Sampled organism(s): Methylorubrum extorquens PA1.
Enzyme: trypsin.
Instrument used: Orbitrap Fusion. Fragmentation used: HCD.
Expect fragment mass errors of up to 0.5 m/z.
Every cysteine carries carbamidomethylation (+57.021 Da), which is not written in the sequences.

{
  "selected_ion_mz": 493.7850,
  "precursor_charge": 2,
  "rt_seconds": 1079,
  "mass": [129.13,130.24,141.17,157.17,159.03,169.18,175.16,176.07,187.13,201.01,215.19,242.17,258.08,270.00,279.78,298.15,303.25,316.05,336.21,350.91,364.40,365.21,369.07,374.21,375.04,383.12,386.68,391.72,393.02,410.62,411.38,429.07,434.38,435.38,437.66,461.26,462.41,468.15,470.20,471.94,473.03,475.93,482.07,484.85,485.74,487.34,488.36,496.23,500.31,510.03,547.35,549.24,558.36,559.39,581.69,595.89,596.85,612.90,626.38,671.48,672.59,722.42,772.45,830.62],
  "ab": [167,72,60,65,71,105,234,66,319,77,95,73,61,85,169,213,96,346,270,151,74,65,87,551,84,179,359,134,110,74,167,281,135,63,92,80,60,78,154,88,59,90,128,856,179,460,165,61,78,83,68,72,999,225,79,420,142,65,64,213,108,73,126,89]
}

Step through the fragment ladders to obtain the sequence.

Precursor m/z = 493.7850, charge = 2+, neutral mass = 985.555 Da.

Starting from water plus a proton (19.018), the y series reads from the C-terminus:
y1 175.16: +156.14 = R
y2 303.25: +128.09 = K/Q
y3 374.21: +70.96 = A
y4 487.34: +113.13 = L/I
y5 558.36: +71.02 = A
y6 671.48: +113.12 = L/I
Taking the last y ion from MH+ leaves 315.08 = a gap that could be E + W

b fragments, read from the N-terminus, starting with one proton (1.007):
b(n) 187.13: +186.12 = a gap that could be W, or A + D, or E + G, or S + V
b(n) 316.05: +128.92 = E
b(n) 500.31: +184.26 = a gap that could be A + L/I, or P + S

Together the steps give <186.12>ELALA(K/Q)R, with each open stretch written as its mass. Any L could be I.

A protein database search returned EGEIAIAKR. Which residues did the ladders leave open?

186.12 = EG (calculated 186.064)
Total: 985.556 Da calculated, 985.555 Da from the precursor.

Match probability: 99%
Peak identities: 157.17 -> y1-H2O | 159.03 -> a2 | 175.16 -> y1 | 187.13 -> b2 | 279.78 -> y5++ | 298.15 -> b3-H2O | 303.25 -> y2 | 316.05 -> b3 | 336.21 -> y6++ | 374.21 -> y3 | 375.04 -> y3 isotope | 429.07 -> b4 or y8++ | 484.85 -> precursor-H2O++ | 487.34 -> y4 | 488.36 -> y4 isotope | 500.31 -> b5 | 558.36 -> y5 | 559.39 -> y5 isotope | 671.48 -> y6 | 672.59 -> y6 isotope